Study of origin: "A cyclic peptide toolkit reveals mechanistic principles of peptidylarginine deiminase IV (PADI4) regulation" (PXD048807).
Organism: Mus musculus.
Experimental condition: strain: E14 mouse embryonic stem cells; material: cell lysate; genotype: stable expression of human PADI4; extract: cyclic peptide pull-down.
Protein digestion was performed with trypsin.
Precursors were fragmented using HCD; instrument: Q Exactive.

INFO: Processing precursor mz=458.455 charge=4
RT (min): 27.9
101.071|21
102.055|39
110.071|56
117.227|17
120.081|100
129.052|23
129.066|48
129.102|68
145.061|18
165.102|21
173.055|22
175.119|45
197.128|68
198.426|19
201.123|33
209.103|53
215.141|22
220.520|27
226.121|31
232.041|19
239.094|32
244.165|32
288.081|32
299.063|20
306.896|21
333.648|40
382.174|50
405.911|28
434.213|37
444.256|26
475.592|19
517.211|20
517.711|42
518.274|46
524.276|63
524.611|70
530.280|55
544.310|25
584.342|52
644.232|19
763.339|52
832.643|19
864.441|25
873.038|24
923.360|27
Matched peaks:
imm(F): 120.081
imm(H): 110.071
b2: 209.103
y6: 763.339
y6^2: 382.174
y1: 175.119
y8-NH3^2: 517.711
y5^2: 333.648
b5: 434.213
imm(Q): 101.071
Suggested sequence: AHPGAQAFQC(cam)PHC(cam)GHR (prob. 0.90)
Formula: C76H111N29O21S2 | Calculated mass: 1829.7951 Da | Intensity explained: 31% | Bonds covered: 5 of 15 | Precursor neutral mass: 1829.791 Da | Residues the ladder does not order: A1-H2, P3-A5, Q6-C10, H12-H15